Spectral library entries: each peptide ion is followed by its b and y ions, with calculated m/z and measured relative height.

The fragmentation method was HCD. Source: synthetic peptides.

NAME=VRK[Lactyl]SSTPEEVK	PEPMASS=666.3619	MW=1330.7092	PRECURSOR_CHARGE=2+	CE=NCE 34
m/z	Intensität [%]	Zuordnung
147.113	34.3	y1
246.181	34.5	y2
256.177	2.2	b2
366.206	1.4	b6 2+
375.224	6.9	y3
414.732	2.6	b7 2+
456.293	1.7	b3
479.254	8.0	b8 2+
504.266	1.7	y4
543.325	2.2	b4
543.775	11.8	b9 2+
593.309	1.0	b10 2+
601.319	14.7	y5
630.357	2.9	b5
702.367	1.6	y6
731.405	40.6	b6
789.399	2.4	y7
876.431	3.0	y8
957.500	36.5	b8
1076.547	3.9	y9
1086.543	100.0	b9
1185.611	27.7	b10

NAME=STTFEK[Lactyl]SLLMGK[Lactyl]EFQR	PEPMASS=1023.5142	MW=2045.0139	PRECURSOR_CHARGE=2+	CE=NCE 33
m/z	Intensität [%]	Zuordnung
175.119	27.7	y1
189.087	4.9	b2
303.178	8.1	y2
437.203	4.1	b4
450.246	17.5	y3
566.246	5.3	b5
579.289	17.7	y4
779.405	13.7	y5
836.426	100.0	y6
967.467	91.4	y7
1080.551	97.5	y8
1193.635	43.4	y9
1280.667	92.1	y10
1480.783	39.4	y11
1609.825	14.6	y12

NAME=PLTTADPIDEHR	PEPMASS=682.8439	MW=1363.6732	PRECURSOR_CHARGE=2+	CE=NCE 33
m/z	Intensität [%]	Zuordnung
175.119	27.6	y1
211.144	25.4	b2
312.178	9.8	y2
312.192	10.4	b3
383.696	3.7	y6 2+
413.239	3.5	b4
441.220	14.1	y3
476.728	2.5	y8 2+
484.277	3.2	b5
556.247	6.3	y4
577.775	3.7	y10 2+
599.304	9.4	b6
634.318	2.9	y11 2+
669.331	2.2	y5
766.384	100.0	y6
881.411	19.7	y7
952.448	18.4	y8
1053.496	21.9	y9
1053.510	21.9	b10
1154.544	42.8	y10
1267.628	6.7	y11

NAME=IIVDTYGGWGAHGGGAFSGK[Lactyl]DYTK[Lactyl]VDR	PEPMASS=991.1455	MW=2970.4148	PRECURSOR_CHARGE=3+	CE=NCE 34
m/z	Intensität [%]	Zuordnung
175.119	70.3	y1
227.175	100.0	b2
290.146	16.2	y2
326.244	6.7	b3
389.214	12.8	y3
441.271	6.0	b4
542.318	6.0	b5
589.330	14.4	y4
690.378	15.6	y5
853.441	58.0	y6
919.937	36.5	y16 2+
955.456	4.9	y17 2+
968.468	38.3	y7
983.966	13.5	y18 2+
1077.006	11.9	y19 2+
1105.517	13.6	y20 2+
1134.027	32.1	y21 2+
1168.584	9.0	y8
1215.559	30.2	y22 2+
1225.606	27.3	y9
1266.083	20.5	y23 2+
1312.638	40.6	y10
1323.596	19.4	y24 2+
1373.131	31.7	y25 2+
1459.706	27.7	y11
1587.765	12.7	y13
1644.786	19.8	y14
1701.808	52.8	y15
1838.867	14.4	y16

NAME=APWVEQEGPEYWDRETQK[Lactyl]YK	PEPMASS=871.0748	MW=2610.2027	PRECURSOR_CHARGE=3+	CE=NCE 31
m/z	Intensität [%]	Zuordnung
147.113	33.4	y1
169.097	100.0	b2
310.176	44.7	y2
355.176	82.0	b3
454.245	41.9	b4
510.292	21.7	y3
512.775	3.4	y7 2+
570.288	18.3	y8 2+
583.287	14.8	b5
638.351	7.3	y4
663.328	9.3	y9 2+
711.346	1.8	b6
744.859	8.2	y10 2+
840.389	64.3	b7
857.907	18.6	y12 2+
886.418	65.7	y13 2+
897.410	2.3	b8
936.913	8.6	b15 2+
950.939	33.9	y14 2+
1014.969	16.0	y15 2+
1079.490	65.1	y16 2+
1129.024	95.2	y17 2+
1222.064	48.4	y18 2+
1488.712	7.6	y10
1771.829	3.6	y13

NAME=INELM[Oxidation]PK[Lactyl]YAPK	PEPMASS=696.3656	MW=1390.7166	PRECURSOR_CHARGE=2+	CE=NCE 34
m/z	Intensität [%]	Zuordnung
147.113	16.1	y1
228.134	37.2	b2
244.166	24.5	y2
315.203	18.0	y3
357.177	48.5	b3
470.261	10.0	b4
478.266	13.2	y4
678.382	6.5	y5
775.435	100.0	y6
922.470	29.8	y7
1035.554	16.4	y8
1077.529	14.8	b8
1164.597	7.7	y9
1278.640	11.8	y10